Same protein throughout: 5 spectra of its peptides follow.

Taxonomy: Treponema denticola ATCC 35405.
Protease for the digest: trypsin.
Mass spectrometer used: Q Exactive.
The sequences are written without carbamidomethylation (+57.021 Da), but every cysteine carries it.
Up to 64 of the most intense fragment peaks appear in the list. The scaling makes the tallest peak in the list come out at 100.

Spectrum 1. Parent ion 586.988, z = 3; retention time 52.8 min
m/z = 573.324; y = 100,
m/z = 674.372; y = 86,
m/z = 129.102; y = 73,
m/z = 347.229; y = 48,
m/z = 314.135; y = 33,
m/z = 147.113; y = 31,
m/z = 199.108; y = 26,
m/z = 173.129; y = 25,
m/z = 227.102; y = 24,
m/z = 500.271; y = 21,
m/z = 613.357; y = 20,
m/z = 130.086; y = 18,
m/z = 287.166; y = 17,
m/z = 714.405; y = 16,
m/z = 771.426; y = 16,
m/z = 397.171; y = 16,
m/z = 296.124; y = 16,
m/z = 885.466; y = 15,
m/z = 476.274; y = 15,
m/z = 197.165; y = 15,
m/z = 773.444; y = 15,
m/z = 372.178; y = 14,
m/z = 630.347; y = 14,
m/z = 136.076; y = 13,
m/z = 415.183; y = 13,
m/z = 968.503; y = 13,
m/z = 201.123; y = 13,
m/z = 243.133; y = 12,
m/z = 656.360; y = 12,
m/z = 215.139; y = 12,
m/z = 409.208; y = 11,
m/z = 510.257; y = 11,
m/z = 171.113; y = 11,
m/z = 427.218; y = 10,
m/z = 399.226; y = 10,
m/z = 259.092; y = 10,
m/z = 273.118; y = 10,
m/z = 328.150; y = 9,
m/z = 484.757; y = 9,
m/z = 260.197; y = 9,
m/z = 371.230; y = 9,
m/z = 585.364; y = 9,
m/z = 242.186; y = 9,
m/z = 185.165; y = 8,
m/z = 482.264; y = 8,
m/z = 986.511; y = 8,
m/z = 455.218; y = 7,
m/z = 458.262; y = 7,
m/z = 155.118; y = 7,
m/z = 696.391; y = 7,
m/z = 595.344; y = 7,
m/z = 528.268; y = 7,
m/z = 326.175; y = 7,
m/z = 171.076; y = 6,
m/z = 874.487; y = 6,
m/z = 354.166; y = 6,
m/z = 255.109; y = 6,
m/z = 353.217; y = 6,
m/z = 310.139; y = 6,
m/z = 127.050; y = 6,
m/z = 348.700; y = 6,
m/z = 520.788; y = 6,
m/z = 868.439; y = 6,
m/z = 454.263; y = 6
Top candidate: KLEELTGNTVTPESLK (prob. 99%)
Interpreted peaks: y1-H2O (129.102), y1-NH3 (130.086), y1 (147.113), TP-CO internal (171.113), TV-CO internal (173.129), TP internal (199.108), TV internal (201.123), LT internal (215.139), PE internal (227.102), b2 (242.186), LE internal (243.133), TGN-H2O internal (255.109), EE internal (259.092), y2 (260.197), TGN internal (273.118), y5^2+ (287.166), PES-H2O internal (296.124), TPE-H2O internal (310.139), PES internal (314.135), TPE internal (328.150), y3 (347.229), b6-H2O^2+ (348.700), b3-H2O (353.217), LEE-H2O internal (354.166), b3 (371.230), LEE internal (372.178), TVTP internal (399.226), TPES internal (415.183), VTPE internal (427.218), y4-H2O (458.262), y4 (476.274), b4-H2O (482.264), b9-H2O^2+ (484.757), b4 (500.271), y5 (573.324), a5 (585.364), b5-H2O (595.344), b5 (613.357), y12^2+ (630.347), y6-H2O (656.360), y6 (674.372), b6-H2O (696.391), b6 (714.405), b7 (771.426), y7 (773.444), b8-NH3 (868.439), y8 (874.487), b8 (885.466), b9-H2O (968.503), b9 (986.511)

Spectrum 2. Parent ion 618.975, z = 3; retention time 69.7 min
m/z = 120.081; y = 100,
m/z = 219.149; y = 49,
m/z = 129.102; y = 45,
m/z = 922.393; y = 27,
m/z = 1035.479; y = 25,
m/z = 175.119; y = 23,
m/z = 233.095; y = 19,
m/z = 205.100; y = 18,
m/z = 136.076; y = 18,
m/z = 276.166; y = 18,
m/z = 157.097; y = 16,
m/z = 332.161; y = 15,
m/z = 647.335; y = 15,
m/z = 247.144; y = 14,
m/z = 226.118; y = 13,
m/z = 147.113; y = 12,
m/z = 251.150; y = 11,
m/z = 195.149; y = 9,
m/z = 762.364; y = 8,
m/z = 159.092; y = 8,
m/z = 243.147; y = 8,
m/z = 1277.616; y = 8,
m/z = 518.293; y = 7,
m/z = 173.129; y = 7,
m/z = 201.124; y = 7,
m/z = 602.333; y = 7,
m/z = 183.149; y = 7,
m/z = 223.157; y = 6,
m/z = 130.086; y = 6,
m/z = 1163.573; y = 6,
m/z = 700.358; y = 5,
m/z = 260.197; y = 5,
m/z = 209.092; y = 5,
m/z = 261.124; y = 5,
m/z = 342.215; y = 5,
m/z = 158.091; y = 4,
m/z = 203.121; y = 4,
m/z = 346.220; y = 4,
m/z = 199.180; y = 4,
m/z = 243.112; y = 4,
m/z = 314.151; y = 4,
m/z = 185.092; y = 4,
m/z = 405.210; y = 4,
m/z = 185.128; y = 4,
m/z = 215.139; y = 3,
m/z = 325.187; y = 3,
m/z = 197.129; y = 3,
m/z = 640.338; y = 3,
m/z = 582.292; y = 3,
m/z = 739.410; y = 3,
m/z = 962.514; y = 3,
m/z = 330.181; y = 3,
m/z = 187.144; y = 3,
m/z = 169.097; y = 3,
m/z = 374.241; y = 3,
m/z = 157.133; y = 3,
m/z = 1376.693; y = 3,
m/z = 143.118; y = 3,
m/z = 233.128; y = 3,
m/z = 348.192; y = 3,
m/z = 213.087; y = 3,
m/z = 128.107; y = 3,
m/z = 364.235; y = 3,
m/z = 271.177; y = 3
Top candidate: FVTMVNKLCDELETR (prob. 99%)
Interpreted peaks: immonium F (120.081), y1-NH3 (158.091), VT-CO internal (173.129), y1 (175.119), VT internal (201.124), TM-CO internal (205.100), a2 (219.149), TM internal (233.095), NK internal (243.147), b2 (247.144), y2 (276.166), b3-H2O (330.181), VNK internal (342.215), b3 (348.192), y3 (405.210), y4 (518.293), y9^2+ (582.292), y5 (647.335), y6 (762.364), y7 (922.393), y8 (1035.479), y9 (1163.573), y10 (1277.616), y11 (1376.693)

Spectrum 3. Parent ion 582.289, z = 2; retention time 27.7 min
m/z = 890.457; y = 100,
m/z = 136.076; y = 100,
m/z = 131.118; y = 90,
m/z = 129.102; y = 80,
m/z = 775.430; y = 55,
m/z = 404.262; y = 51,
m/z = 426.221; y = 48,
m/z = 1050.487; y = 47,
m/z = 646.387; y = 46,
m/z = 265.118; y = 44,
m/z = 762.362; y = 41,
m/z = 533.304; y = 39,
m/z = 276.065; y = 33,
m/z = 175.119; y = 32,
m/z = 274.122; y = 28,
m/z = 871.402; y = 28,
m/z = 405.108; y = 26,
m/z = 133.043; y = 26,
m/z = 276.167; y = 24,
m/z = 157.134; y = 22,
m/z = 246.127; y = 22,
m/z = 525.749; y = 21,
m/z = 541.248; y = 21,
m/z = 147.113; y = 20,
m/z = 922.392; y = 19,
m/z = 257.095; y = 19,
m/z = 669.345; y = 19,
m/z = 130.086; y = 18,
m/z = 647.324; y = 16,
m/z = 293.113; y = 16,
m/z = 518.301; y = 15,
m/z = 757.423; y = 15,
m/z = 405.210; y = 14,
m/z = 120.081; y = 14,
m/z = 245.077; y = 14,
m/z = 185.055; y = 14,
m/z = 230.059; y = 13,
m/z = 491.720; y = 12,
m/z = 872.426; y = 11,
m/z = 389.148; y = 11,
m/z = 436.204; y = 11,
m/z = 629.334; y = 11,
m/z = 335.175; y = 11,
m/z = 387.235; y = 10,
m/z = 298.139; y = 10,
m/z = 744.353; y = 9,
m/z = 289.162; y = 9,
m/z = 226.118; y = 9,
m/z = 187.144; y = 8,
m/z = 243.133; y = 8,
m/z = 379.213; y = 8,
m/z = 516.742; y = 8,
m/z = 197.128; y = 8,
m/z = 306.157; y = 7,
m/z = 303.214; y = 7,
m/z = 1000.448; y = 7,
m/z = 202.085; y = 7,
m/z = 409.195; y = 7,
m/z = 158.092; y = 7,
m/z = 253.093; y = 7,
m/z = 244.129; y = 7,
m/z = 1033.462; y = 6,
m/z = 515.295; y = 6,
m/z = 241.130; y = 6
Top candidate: LCDELETRK (prob. 99%)
Interpreted peaks: y1-H2O (129.102), y1-NH3 (130.086), immonium C(cam) (133.043), y1 (147.113), a2 (246.127), b2 (274.122), y2 (303.214), y6-H2O^2+ (379.213), y3-NH3 (387.235), b3 (389.148), y3 (404.262), CDE internal (405.108), y4-H2O (515.295), y8-H2O^2+ (516.742), y8^2+ (525.749), y4 (533.304), y5 (646.387), y6-H2O (757.423), y6 (775.430), y7 (890.457), b8-NH3 (1000.448), y8-NH3 (1033.462), y8 (1050.487)

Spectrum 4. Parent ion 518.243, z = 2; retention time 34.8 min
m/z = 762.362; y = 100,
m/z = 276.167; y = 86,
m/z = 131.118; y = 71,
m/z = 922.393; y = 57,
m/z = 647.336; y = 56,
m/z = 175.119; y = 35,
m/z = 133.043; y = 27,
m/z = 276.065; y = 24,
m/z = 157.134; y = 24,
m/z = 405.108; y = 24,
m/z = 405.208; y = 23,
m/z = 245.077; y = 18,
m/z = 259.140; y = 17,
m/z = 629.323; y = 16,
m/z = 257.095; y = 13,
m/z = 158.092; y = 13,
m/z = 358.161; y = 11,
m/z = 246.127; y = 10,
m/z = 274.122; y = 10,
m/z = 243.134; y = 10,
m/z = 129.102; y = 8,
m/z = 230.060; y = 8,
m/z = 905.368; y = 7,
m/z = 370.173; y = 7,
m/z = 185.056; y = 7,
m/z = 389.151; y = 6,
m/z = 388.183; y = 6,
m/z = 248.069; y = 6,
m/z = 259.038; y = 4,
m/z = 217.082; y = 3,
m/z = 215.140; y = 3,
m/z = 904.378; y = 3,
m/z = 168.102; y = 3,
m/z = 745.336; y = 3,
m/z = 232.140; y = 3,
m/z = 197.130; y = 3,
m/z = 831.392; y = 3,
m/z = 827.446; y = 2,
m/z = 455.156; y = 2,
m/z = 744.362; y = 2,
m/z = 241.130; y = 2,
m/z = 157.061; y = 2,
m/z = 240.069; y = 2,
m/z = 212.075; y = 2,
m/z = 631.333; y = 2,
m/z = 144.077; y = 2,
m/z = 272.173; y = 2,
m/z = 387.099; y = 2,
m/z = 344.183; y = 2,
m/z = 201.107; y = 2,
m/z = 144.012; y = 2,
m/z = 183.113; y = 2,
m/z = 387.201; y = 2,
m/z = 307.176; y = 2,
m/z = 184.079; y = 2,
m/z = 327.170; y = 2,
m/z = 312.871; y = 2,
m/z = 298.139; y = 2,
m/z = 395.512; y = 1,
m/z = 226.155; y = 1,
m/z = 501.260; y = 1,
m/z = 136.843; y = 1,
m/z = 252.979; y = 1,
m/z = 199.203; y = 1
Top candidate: LCDELETR (prob. 99%)
Interpreted peaks: immonium C(cam) (133.043), y1-NH3 (158.092), y1 (175.119), EL-CO internal (215.140), DE-CO internal (217.082), EL internal (243.134), DE internal (245.077), a2 (246.127), CD-CO internal (248.069), y2-NH3 (259.140), b2 (274.122), CD internal (276.065), y2 (276.167), LET internal (344.183), DEL internal (358.161), CDE-H2O internal (387.099), y3-H2O (387.201), y3-NH3 (388.183), b3 (389.151), CDE internal (405.108), y3 (405.208), y5-H2O (629.323), y5 (647.336), y6-NH3 (745.336), y6 (762.362), y7-H2O (904.378), y7-NH3 (905.368), y7 (922.393)

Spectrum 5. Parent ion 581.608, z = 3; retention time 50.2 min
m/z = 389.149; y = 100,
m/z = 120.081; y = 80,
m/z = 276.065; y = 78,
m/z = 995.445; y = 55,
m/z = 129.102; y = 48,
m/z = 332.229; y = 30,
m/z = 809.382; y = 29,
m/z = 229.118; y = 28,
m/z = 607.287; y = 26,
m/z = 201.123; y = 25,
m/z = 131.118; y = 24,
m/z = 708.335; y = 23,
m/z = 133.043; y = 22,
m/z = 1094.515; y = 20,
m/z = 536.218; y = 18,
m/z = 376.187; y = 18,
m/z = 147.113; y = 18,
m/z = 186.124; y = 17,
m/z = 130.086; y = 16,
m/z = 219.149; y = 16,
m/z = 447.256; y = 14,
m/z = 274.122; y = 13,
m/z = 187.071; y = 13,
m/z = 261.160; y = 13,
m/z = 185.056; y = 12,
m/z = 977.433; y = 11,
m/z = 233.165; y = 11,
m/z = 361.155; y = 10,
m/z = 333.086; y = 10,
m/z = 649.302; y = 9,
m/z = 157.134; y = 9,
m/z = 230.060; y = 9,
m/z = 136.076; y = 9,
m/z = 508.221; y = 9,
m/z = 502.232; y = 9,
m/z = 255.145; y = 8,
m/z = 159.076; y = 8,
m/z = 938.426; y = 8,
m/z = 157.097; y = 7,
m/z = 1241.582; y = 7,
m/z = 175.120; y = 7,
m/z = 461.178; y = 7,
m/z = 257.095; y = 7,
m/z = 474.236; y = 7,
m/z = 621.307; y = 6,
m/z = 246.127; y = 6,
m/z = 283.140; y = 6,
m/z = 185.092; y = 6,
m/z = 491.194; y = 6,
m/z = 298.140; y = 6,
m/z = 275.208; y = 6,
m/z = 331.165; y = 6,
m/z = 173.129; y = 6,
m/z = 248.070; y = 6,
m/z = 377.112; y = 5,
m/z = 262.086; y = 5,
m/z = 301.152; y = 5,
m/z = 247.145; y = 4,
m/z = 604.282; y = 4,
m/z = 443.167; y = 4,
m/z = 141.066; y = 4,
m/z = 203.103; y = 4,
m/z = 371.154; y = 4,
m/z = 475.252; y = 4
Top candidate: ICDLFVGETTCDGKK (prob. 99%)
Interpreted peaks: immonium F (120.081), y1-H2O (129.102), y1-NH3 (130.086), immonium C(cam) (133.043), y1 (147.113), VG internal (157.097), GE-CO internal (159.076), TT-H2O internal (185.092), GK internal (186.124), GE internal (187.071), DL-CO internal (201.123), TT internal (203.103), FV-CO internal (219.149), DL internal (229.118), LF-CO internal (233.165), a2 (246.127), FV internal (247.145), CD-CO internal (248.070), LF internal (261.160), TC internal (262.086), b2 (274.122), y2 (275.208), CD internal (276.065), DGK internal (301.152), y3 (332.229), CDG internal (333.086), a3 (361.155), DLF internal (376.187), TCD internal (377.112), b3 (389.149), y4 (447.256), CDGK internal (461.178), a4 (474.236), DLFV internal (475.252), b4 (502.232), CDLF internal (536.218), y5 (607.287), a5 (621.307), b5 (649.302), y6 (708.335), y7 (809.382), y8 (938.426), y9-H2O (977.433), y9 (995.445), y10 (1094.515), y11 (1241.582)

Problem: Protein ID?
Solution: (R)-2-hydroxyglutaryl-CoA dehydratase, beta subunit, putative (TDE_0389, Q73QQ4).

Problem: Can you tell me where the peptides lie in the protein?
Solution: ICDLFVGETTCDGKK (122-136), KLEELTGNTVTPESLK (175-190), FVTMVNKLCDELETR (237-251), LCDELETR (244-251), LCDELETRK (244-252).

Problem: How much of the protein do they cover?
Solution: Of 412 residues, they cover 47 (11%).